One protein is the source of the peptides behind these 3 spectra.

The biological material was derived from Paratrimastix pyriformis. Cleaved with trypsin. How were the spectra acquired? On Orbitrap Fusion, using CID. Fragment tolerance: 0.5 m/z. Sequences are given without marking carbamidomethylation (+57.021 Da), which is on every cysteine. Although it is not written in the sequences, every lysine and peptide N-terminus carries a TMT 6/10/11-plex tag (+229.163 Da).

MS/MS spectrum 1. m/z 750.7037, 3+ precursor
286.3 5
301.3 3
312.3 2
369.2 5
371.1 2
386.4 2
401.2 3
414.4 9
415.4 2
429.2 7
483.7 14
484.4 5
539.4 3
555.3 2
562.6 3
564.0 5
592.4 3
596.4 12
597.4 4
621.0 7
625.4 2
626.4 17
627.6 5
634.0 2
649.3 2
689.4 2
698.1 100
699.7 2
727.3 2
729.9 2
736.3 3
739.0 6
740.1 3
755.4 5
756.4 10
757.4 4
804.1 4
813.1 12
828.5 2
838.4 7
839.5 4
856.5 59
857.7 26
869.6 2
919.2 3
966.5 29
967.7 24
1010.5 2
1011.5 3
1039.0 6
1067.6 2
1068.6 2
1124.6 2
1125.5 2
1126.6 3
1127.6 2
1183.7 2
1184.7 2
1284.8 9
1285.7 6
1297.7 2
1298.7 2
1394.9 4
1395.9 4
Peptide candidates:
1) ALPDETPGGGCPICGGLGHR (almost certain, 99%)
Explained peaks:
mz,ion
301.3,b1
369.2,y3
414.4,b2
415.4,b2 M+1
483.7,y9^2
539.4,y5
564.0,y10^2
592.4,y11^2
596.4,y6
597.4,y6 M+1
621.0,y12^2
626.4,b4
627.6,b4 M+1
698.1,y14^2
739.0,b13-H2O^2
755.4,b5
756.4,y7
757.4,y7 M+1
813.1,y16^2
838.4,b6-H2O
839.5,b6-H2O M+1
856.5,b6 or b15^2
869.6,y8
919.2,y18^2
966.5,y9
1010.5,b8
1067.6,b9
1124.6,b10
1126.6,y10
1127.6,y10 M+1
1284.8,b11
1285.7,b11 M+1
1297.7,y13

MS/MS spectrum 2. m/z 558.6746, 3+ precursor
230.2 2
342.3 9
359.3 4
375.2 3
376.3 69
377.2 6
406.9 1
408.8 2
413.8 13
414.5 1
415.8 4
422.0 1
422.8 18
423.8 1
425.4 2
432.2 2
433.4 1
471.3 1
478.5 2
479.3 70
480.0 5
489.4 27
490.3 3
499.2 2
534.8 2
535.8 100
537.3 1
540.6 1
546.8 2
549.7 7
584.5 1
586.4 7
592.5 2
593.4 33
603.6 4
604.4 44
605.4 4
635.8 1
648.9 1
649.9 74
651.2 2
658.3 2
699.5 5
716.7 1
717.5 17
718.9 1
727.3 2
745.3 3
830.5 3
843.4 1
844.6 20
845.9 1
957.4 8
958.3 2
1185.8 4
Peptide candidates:
1) TTPESVLLDLK (almost certain, 99%)
Explained peaks:
mz,ion
376.3,y1
377.2,y1 M+1
413.8,b6-H2O^2
415.8,y5^2
422.8,b6^2
479.3,b7^2
489.4,y2
490.3,y2 M+1
535.8,b8^2
586.4,y3-H2O
593.4,b9^2
604.4,y3
605.4,y3 M+1
649.9,b10^2
699.5,y4-H2O
717.5,y4
727.3,b5-H2O
745.3,b5
830.5,y5
844.6,b6
957.4,b7
958.3,b7 M+1
1185.8,b9

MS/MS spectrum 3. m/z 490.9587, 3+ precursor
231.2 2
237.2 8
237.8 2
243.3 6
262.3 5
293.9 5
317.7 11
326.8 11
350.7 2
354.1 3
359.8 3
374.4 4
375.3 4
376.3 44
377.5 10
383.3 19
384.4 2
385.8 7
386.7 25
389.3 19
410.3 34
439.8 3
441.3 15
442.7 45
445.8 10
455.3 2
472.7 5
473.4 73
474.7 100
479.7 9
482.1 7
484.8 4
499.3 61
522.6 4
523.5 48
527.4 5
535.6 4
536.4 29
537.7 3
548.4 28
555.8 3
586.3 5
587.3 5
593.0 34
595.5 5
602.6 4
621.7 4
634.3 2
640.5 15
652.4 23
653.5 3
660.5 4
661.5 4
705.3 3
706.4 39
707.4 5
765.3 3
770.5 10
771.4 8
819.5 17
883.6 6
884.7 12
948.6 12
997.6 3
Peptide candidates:
1) EYAILEFK (almost certain, 99%)
Explained peaks:
mz,ion
326.8,y3^2
376.3,y1
377.5,y1 M+1
383.3,y4^2
410.3,b5^2
439.8,y5^2
474.7,b6^2
523.5,y2
548.4,b7^2
652.4,y3
653.5,y3 M+1
706.4,b4
707.4,b4 M+1
819.5,b5
948.6,b6

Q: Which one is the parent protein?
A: RNA helicase (PAPYR_702, A0ABQ8UW72).

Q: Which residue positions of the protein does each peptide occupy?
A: EYAILEFK (475-482), TTPESVLLDLK (542-552), ALPDETPGGGCPICGGLGHR (568-587).

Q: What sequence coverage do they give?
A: The sequence coverage is 39 of 614 residues, equal to 6%.